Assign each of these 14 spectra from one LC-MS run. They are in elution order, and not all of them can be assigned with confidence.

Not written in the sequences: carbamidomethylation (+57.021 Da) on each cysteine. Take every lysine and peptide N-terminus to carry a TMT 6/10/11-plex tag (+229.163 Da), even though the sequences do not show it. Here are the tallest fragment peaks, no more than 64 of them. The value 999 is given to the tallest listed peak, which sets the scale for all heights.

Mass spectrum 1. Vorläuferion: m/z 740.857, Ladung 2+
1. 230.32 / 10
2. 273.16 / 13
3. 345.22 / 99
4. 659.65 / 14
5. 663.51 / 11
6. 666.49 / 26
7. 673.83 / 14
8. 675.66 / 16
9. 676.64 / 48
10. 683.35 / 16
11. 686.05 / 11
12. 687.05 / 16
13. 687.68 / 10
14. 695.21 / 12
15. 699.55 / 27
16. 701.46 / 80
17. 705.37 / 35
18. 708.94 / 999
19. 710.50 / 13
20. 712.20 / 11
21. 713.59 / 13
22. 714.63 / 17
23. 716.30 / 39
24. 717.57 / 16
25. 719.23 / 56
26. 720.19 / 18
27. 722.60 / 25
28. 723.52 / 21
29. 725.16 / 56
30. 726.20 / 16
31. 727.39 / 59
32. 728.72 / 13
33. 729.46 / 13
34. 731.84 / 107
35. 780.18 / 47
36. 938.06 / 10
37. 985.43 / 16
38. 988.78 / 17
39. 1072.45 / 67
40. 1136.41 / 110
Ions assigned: no ion series assigned
What it could be: no confident match

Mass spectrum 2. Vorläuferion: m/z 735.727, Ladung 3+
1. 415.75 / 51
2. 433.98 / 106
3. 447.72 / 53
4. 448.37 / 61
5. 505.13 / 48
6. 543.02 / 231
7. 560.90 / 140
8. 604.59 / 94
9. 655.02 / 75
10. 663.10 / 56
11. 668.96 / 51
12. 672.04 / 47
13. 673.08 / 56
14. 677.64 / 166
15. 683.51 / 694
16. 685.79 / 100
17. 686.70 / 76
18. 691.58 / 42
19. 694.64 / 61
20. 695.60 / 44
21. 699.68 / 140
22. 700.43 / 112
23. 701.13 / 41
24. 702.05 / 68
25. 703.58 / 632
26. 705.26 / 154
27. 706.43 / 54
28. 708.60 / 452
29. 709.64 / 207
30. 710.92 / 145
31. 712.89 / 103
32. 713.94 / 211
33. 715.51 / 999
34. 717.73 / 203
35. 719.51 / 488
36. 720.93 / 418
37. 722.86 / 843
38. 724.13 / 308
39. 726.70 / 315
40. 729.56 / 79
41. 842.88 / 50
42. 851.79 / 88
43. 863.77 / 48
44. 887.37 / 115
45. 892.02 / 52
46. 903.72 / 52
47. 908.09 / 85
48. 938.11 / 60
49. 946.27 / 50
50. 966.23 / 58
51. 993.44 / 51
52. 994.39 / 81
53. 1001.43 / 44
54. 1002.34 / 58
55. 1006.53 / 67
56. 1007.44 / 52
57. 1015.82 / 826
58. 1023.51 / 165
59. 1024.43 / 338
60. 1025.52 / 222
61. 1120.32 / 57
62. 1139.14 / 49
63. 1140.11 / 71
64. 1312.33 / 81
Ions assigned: 1015.82: b13++, 719.51: a2, 543.02: y9++, 677.64: b13+++ or b7-NH3++, 560.90: b5++, 887.37: b11++, 685.79: b7++, 604.59: b6++, 851.79: b10++, 447.72: b3++
What it could be:
1) KCFPESYTTEATRR as its M+1 isotope [0.95]
Formula: C90[13C]8H156N24[15N]2O29S; Intensity explained: 21%; Backbone bonds with an ion: 7 of 13

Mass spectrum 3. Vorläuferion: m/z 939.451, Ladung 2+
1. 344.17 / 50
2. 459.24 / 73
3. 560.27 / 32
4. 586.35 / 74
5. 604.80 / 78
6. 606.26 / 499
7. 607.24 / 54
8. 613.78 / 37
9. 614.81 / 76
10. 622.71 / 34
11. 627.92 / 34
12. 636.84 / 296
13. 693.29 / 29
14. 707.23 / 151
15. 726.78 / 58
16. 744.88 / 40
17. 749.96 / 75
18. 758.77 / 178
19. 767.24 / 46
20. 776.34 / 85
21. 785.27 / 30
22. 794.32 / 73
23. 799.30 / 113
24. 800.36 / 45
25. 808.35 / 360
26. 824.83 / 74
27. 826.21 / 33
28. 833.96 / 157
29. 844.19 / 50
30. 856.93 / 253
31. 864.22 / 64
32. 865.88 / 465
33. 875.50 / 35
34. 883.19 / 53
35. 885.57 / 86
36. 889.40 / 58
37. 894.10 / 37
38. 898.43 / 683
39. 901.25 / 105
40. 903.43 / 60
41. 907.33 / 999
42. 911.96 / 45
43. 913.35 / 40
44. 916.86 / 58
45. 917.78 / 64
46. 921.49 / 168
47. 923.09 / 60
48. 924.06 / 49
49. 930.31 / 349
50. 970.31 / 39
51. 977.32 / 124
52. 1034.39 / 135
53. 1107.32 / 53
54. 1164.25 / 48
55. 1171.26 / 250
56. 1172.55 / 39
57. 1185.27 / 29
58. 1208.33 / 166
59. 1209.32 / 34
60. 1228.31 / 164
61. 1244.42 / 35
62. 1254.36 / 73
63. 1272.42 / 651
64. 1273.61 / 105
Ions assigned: 1272.42: y12, 606.26: b4 or y5, 865.88: b15++, 808.35: b14++, 930.31: prec-H2O++, 636.84: y12++ or b11++, 856.93: b15-H2O++, 758.77: b13++, 707.23: y6, 1034.39: b9, 977.32: b8, 799.30: b14-H2O++, 901.25: y8, 1273.61: y12 iso1, 864.22: b7, 883.19: y8-H2O, 844.19: y7, 826.21: y7-H2O, 693.29: b5
What it could be:
1) SM[Oxidation]AASGNLGHTPFVDE [0.99]
Formula: C77[13C]4H125N20[15N]O28S; Intensity explained: 47%; Backbone bonds with an ion: 9 of 15; Termini: one end was not made by the enzyme

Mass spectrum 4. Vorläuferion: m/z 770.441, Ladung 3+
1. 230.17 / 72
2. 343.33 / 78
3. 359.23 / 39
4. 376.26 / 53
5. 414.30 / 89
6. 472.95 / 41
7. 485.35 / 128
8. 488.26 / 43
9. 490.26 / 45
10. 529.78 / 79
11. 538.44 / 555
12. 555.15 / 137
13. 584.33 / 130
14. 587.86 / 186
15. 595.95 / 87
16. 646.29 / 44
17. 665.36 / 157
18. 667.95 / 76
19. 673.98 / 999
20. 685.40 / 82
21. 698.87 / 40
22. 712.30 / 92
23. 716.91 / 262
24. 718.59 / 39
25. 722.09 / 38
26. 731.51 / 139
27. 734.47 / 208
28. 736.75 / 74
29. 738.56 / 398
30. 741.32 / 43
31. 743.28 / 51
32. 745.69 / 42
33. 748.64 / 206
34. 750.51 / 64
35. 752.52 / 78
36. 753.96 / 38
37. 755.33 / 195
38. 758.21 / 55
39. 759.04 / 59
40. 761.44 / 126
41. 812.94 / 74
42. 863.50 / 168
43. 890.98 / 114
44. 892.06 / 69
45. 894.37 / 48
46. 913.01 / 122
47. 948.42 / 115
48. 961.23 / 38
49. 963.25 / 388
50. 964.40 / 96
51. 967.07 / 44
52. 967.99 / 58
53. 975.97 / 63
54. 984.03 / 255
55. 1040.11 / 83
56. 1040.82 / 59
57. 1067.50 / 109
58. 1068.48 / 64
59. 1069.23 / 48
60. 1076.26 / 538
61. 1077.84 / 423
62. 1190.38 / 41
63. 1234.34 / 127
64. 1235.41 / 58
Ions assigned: 673.98: y8++, 538.44: y5++, 963.25: b7, 984.03: y14++, 863.50: y11++, 731.51: y9++, 584.33: b4, 485.35: b3, 1234.34: b10, 913.01: y12++, 948.42: y13++, 964.40: b7 iso1, 414.30: b2, 595.95: y6++, 685.40: b5, 812.94: y10++, 1235.41: b10 iso1, 376.26: y1, 490.26: y2, 1190.38: y6
What it could be:
1) LAAVTYN[Deamidated]GVDNNKNK [0.99]
Formula: C93[13C]12H172N23[15N]3O31; Intensity explained: 44%; Backbone bonds with an ion: 11 of 14

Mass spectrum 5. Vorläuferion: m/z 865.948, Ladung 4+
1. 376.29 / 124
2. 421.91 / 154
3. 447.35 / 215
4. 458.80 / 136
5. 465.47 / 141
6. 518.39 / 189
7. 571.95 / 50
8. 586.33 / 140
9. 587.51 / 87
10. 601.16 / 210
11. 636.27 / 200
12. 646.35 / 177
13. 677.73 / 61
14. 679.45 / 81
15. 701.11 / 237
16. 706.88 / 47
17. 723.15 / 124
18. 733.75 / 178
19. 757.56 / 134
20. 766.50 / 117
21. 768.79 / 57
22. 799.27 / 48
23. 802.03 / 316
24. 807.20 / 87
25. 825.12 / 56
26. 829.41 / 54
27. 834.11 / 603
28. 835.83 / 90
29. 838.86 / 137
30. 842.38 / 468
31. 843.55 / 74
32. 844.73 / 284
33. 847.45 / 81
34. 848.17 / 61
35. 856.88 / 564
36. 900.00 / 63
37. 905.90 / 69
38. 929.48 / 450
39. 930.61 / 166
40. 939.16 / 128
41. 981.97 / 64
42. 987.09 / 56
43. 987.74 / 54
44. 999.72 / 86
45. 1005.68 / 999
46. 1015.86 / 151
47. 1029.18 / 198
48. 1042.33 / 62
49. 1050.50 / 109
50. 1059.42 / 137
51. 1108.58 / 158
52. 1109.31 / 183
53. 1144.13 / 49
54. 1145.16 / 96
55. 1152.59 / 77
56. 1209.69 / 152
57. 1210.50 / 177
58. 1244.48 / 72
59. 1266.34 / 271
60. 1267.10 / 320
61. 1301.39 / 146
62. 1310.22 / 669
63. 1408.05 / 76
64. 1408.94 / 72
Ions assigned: 1310.22: b23++, 856.88: b14-H2O++ or y15-H2O++, 842.38: y6, 929.48: y7, 1267.10: b22++, 802.03: y14++ or b13++, 447.35: y2, 518.39: y3, 1109.31: b19++, 646.35: y4, 1210.50: b21++, 930.61: y7 iso1, 421.91: y6++, 1015.86: b17++, 465.47: y7++, 1059.42: b18++, 458.80: b6++, 376.29: y1, 723.15: b11++, 766.50: b12++, 1050.50: b18-H2O++, 679.45: b10++, 1152.59: b20++, 1408.05: b25++, 843.55: y6 iso1, 1244.48: y10, 987.74: b16++, 571.95: b8++
What it could be:
1) ARPSQFPEQSSSAQQN[Deamidated]GSVSDISPVQAAK [0.40]
2) ARPSQFPEQSSSAQQ[Deamidated]NGSVSDISPVQAAK [0.15]
3) ARPSQFPEQSSSAQ[Deamidated]QNGSVSDISPVQAAK [0.15]
4) ARPSQFPEQ[Deamidated]SSSAQQNGSVSDISPVQAAK [0.05]

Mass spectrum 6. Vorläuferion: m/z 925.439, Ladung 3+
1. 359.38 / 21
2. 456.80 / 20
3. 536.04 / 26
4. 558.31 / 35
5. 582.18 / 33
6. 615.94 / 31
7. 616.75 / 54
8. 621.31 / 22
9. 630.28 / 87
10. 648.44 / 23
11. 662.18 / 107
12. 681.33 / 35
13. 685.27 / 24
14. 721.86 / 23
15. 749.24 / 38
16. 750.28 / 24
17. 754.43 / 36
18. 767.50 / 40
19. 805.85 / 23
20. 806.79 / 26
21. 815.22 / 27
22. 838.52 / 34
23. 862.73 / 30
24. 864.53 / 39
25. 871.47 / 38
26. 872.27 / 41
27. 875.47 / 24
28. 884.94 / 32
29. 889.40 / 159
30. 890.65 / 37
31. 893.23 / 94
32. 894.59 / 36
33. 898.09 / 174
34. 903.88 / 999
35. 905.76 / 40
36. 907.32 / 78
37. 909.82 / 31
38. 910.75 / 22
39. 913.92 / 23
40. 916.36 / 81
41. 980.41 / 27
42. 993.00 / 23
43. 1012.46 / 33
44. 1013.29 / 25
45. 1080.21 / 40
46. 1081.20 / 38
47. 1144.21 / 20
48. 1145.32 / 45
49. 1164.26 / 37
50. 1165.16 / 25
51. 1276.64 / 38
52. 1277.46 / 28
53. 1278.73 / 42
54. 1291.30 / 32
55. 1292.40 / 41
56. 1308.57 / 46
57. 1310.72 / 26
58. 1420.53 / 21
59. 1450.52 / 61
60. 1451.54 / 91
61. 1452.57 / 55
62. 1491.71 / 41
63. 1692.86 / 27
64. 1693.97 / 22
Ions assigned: 662.18: b6++, 1450.52: y12, 749.24: y6, 1012.46: b12++, 1692.86: b9, 750.28: y6 iso1, 805.85: y13++, 1693.97: b9 iso1
What it could be:
1) KM[Oxidation]QNWCPSWSEDETLCAR as its M+2 isotope [0.65]

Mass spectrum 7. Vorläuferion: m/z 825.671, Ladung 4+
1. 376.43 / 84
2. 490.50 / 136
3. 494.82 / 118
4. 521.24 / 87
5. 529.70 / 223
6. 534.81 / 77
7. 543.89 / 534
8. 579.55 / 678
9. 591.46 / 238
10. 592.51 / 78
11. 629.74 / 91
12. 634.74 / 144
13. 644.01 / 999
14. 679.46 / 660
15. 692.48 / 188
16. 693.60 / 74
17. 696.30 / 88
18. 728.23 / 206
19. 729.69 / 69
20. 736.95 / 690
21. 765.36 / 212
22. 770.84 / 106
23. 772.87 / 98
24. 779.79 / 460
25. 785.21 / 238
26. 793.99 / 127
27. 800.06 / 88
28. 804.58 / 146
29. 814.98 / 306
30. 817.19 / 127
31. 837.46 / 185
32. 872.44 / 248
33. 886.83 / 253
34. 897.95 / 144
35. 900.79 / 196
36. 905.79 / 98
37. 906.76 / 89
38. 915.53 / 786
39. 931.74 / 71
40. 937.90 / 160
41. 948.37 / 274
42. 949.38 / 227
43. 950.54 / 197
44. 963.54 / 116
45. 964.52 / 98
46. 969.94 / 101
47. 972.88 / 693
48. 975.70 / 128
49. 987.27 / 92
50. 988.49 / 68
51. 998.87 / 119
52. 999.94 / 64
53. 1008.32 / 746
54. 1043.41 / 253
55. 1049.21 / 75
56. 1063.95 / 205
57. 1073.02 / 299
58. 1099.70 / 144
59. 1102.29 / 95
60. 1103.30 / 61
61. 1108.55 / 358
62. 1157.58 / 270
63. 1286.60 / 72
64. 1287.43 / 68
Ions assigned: 644.01: b9++ or y10++, 579.55: b8++ or b3, 679.46: b10++, 543.89: b7++, 779.79: y13++, 1157.58: b8, 1043.41: b18++, 591.46: y3 or y15+++, 728.23: y4, 900.79: b15++, 692.48: b4, 1099.70: b19++, 490.50: y2, 975.70: b26+++, 987.27: y7, 376.43: y1, 693.60: b4 iso1
What it could be:
1) YSVLQ[Deamidated]QHAEANGVDGVDALDTASHTNK [0.40]
2) YSVLQQ[Deamidated]HAEANGVDGVDALDTASHTNK [0.40]
3) YSVLQQHAEAN[Deamidated]GVDGVDALDTASHTNK [0.15]

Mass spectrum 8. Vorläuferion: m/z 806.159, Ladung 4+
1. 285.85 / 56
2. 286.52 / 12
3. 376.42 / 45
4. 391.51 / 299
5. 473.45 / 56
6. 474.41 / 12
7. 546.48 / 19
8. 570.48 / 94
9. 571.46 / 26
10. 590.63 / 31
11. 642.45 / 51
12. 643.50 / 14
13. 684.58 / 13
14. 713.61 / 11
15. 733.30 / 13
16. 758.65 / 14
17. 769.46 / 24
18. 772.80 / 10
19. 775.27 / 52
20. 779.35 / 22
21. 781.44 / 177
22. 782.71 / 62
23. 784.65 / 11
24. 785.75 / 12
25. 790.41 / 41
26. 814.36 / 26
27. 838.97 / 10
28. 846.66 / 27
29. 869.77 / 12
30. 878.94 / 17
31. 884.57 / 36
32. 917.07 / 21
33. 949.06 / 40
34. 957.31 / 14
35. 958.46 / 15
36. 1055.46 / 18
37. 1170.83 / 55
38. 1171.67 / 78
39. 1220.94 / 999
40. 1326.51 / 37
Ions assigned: 1220.94: b22++, 391.51: y5++, 781.44: y5, 570.48: y3, 285.85: y3++, 473.45: y2, 642.45: b4, 376.42: y1, 1326.51: b24++, 884.57: b6-H2O, 571.46: y3 iso1, 643.50: b4 iso1, 474.41: y2 iso1
What it could be:
1) ADLIPYQDSPEGPDHSSASSGVPNPPK as its M+1 isotope [0.85]
Formula: C135[13C]8H220N34[15N]2O48; Intensity explained: 74%; Backbone bonds with an ion: 5 of 26

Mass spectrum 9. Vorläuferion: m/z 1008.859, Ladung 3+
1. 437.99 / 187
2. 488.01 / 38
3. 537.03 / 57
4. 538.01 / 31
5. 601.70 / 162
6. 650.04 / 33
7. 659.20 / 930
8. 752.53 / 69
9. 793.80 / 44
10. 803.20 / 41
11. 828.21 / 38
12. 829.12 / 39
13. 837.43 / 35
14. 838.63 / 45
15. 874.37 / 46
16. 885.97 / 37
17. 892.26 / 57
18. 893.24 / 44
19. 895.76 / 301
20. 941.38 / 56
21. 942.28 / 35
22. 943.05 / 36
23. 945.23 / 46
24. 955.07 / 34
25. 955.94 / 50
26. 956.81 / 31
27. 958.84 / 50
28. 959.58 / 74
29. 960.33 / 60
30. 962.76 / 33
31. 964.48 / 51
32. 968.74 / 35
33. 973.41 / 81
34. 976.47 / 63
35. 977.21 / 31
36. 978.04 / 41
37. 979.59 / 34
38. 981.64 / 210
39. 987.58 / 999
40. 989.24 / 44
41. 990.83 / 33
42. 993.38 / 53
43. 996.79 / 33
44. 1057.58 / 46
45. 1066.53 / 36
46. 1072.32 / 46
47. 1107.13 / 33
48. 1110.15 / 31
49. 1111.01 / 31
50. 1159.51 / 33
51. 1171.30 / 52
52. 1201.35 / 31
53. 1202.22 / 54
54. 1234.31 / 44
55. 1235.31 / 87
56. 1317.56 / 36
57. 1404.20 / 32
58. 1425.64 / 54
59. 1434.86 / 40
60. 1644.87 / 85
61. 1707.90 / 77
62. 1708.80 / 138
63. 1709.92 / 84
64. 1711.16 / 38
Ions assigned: no ion series assigned
What it could be: unknown

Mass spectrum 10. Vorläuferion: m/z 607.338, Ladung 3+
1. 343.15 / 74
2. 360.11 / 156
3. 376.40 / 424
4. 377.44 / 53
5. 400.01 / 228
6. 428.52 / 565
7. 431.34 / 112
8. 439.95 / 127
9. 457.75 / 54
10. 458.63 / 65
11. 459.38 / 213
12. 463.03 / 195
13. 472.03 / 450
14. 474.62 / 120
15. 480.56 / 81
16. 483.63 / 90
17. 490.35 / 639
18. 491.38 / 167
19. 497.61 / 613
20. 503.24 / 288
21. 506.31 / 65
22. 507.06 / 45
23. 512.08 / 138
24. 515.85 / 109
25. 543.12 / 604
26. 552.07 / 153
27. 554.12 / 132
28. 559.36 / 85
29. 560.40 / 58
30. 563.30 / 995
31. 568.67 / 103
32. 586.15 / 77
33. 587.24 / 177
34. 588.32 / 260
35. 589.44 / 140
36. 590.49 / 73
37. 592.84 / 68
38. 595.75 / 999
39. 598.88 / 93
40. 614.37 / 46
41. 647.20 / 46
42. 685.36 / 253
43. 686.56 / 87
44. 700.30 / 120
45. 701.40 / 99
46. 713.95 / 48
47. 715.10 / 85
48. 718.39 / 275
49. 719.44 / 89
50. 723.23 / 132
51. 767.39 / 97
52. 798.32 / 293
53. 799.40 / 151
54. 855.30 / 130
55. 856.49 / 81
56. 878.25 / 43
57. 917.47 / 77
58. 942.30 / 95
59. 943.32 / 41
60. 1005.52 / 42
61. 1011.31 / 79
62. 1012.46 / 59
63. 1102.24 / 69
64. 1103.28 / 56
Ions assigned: 543.12: b9-H2O++, 428.52: b7++, 472.03: b8++, 376.40: y1, 798.32: b6, 718.39: y4, 588.32: y3-NH3, 685.36: b5, 400.01: b6++, 587.24: y3-H2O, 552.07: b9++, 799.40: b6 iso1, 512.08: y7++, 723.23: b12++, 855.30: b7, 439.95: y5++, 700.30: y4-H2O, 568.67: y8++, 483.63: y6++, 719.44: y4 iso1, 686.56: b5 iso1, 856.49: b7 iso1, 377.44: y1 iso1, 713.95: b12-H2O++, 614.37: b4, 878.25: y5, 1005.52: y7-NH3
What it could be:
1) AALEALGSCLNN[Deamidated]K [0.55]
2) AALEALGSCLN[Deamidated]NK [0.45]

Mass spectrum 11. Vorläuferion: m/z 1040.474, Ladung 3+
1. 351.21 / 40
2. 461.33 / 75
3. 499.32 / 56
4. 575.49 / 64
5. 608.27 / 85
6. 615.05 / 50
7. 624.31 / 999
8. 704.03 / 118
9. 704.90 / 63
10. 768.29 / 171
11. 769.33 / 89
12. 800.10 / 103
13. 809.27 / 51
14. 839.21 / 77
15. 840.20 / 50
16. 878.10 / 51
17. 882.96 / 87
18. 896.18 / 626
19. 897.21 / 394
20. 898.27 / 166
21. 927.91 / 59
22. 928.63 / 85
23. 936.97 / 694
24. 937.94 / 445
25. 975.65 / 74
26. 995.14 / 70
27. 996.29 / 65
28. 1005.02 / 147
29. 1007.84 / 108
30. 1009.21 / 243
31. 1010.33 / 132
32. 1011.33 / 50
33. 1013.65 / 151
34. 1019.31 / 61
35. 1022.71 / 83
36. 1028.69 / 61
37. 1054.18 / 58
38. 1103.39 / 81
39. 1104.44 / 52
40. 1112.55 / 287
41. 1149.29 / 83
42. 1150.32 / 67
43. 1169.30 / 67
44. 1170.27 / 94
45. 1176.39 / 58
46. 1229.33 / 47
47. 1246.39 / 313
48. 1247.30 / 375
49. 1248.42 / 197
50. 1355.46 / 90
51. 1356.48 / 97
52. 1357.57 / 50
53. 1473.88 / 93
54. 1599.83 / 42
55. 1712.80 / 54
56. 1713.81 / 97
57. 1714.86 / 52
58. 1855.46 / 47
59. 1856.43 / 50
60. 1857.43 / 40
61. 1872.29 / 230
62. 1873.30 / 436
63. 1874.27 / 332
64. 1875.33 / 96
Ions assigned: 936.97: b14++, 896.18: y8, 897.21: y8 iso1, 1247.30: b21-H2O++, 1246.39: y12, 1009.21: b7, 768.29: y6, 1010.33: b7 iso1, 704.03: y13++, 1355.46: b10, 769.33: y6 iso1, 608.27: y5, 1149.29: y11, 839.21: y7, 995.14: y9, 1150.32: y11 iso1, 1169.30: b8, 927.91: b14-H2O++, 499.32: b3, 1712.80: b13, 809.27: b5, 840.20: y7 iso1
What it could be:
1) GLVYM[Oxidation]SICGENENCPPGVGACFGQTR as its M+1 isotope [0.20]
2) GLVYM[Oxidation]SICGEN[Deamidated]ENCPPGVGACFGQTR [0.05]

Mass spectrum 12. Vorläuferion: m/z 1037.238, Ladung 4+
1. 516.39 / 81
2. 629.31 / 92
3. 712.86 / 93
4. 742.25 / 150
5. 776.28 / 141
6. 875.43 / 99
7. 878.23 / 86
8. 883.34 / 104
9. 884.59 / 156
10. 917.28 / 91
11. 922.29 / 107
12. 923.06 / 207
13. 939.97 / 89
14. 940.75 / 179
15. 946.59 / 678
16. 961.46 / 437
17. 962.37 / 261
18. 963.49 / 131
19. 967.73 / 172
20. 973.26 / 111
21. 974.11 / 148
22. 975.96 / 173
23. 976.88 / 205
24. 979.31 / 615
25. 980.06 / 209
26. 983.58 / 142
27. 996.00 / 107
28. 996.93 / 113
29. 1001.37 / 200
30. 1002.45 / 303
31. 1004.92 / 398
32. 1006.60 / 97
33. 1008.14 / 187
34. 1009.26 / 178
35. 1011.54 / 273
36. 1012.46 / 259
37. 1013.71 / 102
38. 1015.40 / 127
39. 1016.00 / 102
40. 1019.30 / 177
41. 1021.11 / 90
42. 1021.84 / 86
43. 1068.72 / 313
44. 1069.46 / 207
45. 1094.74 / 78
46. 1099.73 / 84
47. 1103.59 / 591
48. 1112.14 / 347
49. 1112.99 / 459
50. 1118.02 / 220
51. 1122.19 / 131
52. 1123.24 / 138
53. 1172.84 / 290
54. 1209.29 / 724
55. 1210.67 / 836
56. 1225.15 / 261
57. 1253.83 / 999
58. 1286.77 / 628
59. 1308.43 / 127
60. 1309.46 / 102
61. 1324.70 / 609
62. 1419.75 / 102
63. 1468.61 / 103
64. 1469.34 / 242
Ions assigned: 1324.70: b36+++, 1112.99: b19++, 961.46: y18++, 1004.92: y19++, 1469.34: b27++, 980.06: b27+++, 1069.46: b18++, 976.88: b16++, 776.28: y6, 1419.75: b26++, 875.43: y7, 629.31: y5, 516.39: y4
What it could be:
1) DGAQHAVLAN[Deamidated]CHFDSVANSPGASDDAVSCSVM[Oxidation]LEVLR [0.55]
2) DGAQHAVLANCHFDSVAN[Deamidated]SPGASDDAVSCSVM[Oxidation]LEVLR [0.15]
3) DGAQHAVLANCHFDSVANSPGASDDAVSCSVM[Oxidation]LEVLR as its M+1 isotope [0.05]
4) DGAQ[Deamidated]HAVLANCHFDSVANSPGASDDAVSCSVM[Oxidation]LEVLR [0.05]

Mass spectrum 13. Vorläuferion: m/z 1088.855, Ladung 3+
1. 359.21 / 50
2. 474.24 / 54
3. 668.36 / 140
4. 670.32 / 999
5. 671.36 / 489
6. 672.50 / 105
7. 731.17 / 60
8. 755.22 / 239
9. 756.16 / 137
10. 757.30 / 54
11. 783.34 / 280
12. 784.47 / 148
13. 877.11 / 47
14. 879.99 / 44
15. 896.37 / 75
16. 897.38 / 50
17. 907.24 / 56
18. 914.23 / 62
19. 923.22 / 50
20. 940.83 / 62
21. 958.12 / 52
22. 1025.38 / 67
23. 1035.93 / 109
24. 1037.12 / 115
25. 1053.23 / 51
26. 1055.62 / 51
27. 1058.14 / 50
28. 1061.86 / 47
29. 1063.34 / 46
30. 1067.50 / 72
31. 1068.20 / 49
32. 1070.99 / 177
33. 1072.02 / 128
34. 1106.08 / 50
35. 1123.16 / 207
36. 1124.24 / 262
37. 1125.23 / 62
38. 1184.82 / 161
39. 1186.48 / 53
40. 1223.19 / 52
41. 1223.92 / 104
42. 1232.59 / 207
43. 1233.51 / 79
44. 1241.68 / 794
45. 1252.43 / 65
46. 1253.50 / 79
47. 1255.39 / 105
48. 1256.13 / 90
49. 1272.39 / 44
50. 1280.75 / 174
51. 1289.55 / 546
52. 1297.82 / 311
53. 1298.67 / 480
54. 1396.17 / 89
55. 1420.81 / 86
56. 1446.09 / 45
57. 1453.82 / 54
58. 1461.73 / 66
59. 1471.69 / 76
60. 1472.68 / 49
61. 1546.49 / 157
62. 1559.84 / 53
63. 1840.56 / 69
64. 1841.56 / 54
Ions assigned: 670.32: y6, 1289.55: y24-H2O++, 671.36: y6 iso1, 1298.67: y24++, 1297.82: b21++, 783.34: y7, 755.22: b4, 1123.16: b8, 1070.99: y19++, 1184.82: b19++, 784.47: y7 iso1, 668.36: b3, 756.16: b4 iso1, 1255.39: y23++, 896.37: y8, 1252.43: y11, 940.83: b15-H2O++, 474.24: y4, 958.12: y17++, 359.21: y3, 1063.34: b17++
What it could be:
1) CYDSPPSSPEM[Oxidation]NNSSINNQLLPVDAIR as its M+1 isotope [0.25]
2) CYDSPPSSPEM[Oxidation]NNSSINN[Deamidated]QLLPVDAIR [0.20]
3) CYDSPPSSPEM[Oxidation]NNSSINNQ[Deamidated]LLPVDAIR [0.20]
4) CYDSPPSSPEM[Oxidation]N[Deamidated]NSSINNQLLPVDAIR [0.05]

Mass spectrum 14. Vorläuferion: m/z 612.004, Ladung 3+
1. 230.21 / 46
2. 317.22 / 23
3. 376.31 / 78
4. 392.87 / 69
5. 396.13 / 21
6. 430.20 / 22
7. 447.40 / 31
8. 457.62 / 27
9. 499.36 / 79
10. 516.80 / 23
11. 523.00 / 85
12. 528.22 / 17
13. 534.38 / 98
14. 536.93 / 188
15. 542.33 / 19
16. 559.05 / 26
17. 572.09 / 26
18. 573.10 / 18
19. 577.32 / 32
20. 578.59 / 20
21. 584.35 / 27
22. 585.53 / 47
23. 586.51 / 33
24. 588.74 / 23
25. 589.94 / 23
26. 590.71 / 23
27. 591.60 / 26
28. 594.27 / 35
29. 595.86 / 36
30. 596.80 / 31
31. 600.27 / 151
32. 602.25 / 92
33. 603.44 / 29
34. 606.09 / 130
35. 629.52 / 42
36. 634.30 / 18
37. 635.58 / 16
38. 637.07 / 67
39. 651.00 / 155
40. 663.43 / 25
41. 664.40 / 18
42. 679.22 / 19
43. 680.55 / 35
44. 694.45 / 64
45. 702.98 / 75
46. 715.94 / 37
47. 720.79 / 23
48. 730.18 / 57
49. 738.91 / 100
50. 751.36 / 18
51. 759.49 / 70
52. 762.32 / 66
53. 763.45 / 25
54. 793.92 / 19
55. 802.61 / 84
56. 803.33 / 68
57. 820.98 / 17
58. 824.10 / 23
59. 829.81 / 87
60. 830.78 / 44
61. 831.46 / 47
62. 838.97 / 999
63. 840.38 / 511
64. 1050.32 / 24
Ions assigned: 536.93: b8++, 651.00: b10++, 606.09: prec-H2O+++, 534.38: y3, 376.31: y1, 702.98: y11++, 759.49: y12++, 629.52: y10++, 447.40: y2, 663.43: y4, 317.22: b1
What it could be:
1) SLFSSIGEVESAK plus a sodium ion in place of a proton (+21.982 Da), site not determined [0.90]

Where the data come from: The sample derives from Homo sapiens. Experimental condition: run type: fraction series; material: hiPSC-derived pancreatic endocrine cells and adult pancreatic islets (mixed in TMT pool); extract: basic pH reversed-phase peptide fraction. Cleavage enzyme: trypsin. The spectra come from Orbitrap Fusion, and fragmentation was by CID. Expect fragment mass errors of up to 0.5 m/z.